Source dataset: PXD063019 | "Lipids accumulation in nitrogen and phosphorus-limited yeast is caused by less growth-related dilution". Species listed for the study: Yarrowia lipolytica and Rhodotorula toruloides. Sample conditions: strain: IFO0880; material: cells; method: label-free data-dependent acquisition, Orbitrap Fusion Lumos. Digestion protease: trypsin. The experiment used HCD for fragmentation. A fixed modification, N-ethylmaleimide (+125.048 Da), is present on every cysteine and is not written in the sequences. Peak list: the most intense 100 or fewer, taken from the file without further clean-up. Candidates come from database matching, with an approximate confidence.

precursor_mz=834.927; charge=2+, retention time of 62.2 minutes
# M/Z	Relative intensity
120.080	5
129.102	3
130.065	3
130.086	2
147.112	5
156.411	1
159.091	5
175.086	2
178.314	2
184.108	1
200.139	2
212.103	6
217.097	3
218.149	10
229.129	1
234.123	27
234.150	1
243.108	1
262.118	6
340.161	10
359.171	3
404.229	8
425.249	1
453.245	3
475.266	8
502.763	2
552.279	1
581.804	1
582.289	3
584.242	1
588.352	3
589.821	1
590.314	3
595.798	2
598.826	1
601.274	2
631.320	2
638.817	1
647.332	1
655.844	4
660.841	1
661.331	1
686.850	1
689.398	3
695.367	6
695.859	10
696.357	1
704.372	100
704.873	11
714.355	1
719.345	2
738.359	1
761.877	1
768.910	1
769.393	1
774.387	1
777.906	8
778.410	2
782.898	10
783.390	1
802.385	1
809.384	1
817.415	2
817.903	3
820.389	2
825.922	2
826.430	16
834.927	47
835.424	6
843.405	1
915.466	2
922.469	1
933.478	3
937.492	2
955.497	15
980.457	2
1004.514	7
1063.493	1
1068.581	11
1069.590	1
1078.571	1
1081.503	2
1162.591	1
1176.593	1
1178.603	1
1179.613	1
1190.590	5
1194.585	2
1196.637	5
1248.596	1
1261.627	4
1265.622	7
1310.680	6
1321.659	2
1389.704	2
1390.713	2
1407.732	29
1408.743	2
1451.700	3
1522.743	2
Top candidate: NFPNQIEHTIAWAK
Estimated probability: 0.99
PTMs: none; Formula: C77H113N21O21; Matched intensity: 82%; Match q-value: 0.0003; Measured neutral mass: 1667.839 Da
Peak annotations: y12++ = 704.372; precursor++ = 834.927; y12 = 1407.732; a2 = 234.123; y8 = 955.497; y12++ isotope = 704.873; y9 = 1068.581; y2 = 218.149; y12-NH3++ = 695.859; internal PNQ = 340.161; y13++ = 777.906; y4 = 475.266; y3 = 404.229; b11 = 1265.622; y12-H2O++ = 695.367; internal PN = 212.103; b2 = 262.118; y11 = 1310.680; precursor++ isotope = 835.424; immonium F = 120.080; immonium W = 159.091; y1 = 147.112; y10 = 1196.637; y11++ = 655.844; y1-H2O = 129.102; y6 = 689.398; internal PNQI = 453.245; b12 = 1451.700; y5 = 588.352; internal PNQIE = 582.289; y10-NH3++ = 590.314; b3 = 359.171; b10 = 1194.585; y1-NH3 = 130.086; y12 isotope = 1408.743; precursor-H2O++ = 825.922; y12-NH3 = 1390.713; b9 = 1081.503; y8-H2O = 937.492; y13++ isotope = 778.410; b13 = 1522.743; internal PNQIEH = 719.345; y2-H2O = 200.139; b8 = 980.457; b5 = 601.274; y11-NH3++ = 647.332; y10-NH3 = 1179.613; internal PN-CO = 184.108; internal NQ = 243.108; b13++ = 761.877; y13-NH3++ = 769.393; b11-NH3 = 1248.596; b5-NH3 = 584.242; y12-NH3++ isotope = 696.357; b6 = 714.355; y10++ = 598.826; b7 = 843.405; y9 isotope = 1069.590; y10-H2O++ = 589.821; b9-H2O = 1063.493